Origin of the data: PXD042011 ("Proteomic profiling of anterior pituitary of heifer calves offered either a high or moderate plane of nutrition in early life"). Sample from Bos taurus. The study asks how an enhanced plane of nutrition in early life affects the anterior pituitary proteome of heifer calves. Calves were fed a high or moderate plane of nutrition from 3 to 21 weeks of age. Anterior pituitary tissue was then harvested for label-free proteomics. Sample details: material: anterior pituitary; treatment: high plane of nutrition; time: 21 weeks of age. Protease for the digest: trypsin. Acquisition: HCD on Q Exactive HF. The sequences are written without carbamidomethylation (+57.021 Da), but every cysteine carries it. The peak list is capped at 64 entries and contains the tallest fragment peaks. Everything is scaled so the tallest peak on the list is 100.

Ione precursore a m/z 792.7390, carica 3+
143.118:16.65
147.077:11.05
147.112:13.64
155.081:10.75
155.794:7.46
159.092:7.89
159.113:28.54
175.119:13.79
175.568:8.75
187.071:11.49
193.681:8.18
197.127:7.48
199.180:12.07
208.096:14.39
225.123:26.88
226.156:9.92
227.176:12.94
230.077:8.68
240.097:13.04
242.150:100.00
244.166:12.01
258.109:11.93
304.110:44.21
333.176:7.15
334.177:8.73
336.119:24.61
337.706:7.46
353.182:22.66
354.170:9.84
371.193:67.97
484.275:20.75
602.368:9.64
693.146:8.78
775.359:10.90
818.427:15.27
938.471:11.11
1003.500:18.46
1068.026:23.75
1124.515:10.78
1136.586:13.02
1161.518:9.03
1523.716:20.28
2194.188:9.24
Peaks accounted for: 147.11: y1, 187.07: internal-AD, 225.12: b2-NH3, 230.08: internal-ND, 240.10: internal-QE-H2O, 242.15: b2, 258.11: internal-QE, 333.18: y3, 353.18: b3-H2O, 354.17: b3-NH3, 371.19: b3, 484.28: b4, 602.37: y5, 818.43: y7, 938.47: y16-NH3²⁺, 1003.50: y17²⁺, 1068.03: y18²⁺, 1523.72: y13
Rank 1: LQELQIQSFENDLSELRADK
Probability correct: 90%
Alternative assignments: none found
Modified residues: none; Precursor mass error: -0.7 ppm; Cleavages seen: 8 of 19; Protein match: Laminin subunit gamma 3 (LAMC3, F1N0T1); Location: 1546-1565; Observed mass: 2375.195 Da; Residues whose order the peaks leave open: L1-Q2, Q5-Q7, S8-L13, S14-E15, L16-R17, A18-D19